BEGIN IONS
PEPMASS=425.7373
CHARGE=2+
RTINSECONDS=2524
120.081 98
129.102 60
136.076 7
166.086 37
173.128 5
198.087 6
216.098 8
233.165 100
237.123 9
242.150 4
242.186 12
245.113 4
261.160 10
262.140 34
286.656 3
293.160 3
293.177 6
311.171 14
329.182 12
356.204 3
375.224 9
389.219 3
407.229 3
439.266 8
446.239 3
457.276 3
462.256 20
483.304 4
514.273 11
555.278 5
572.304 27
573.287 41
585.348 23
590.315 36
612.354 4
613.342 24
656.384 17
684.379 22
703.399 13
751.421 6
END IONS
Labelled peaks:
ion	m/z
y2 +KD	262.14
y3 +L	375.22
y4 +S	462.26
y5 +Q	590.32
y6 +I	703.40
b2 +FI	261.16
b3 +Q	389.22
y2-17	245.11
y5-17	573.29
y5-18(2+)	286.66
b5-17	572.30
a2	233.17
internal QS-18	198.09
internal QS	216.10
internal IQ	242.15
internal LK	242.19
internal IQS-18	311.17
internal IQS	329.18
internal QSLK	457.28
immonium F	120.08
Hits:
  FIQSLKD (90%)
Formula: C39H63N9O12
Measured neutral mass: 849.460 Da

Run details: Source species: Homo sapiens. Measurement was carried out with no protease digestion. MS instrument: Orbitrap Fusion Lumos | fragmentation: HCD.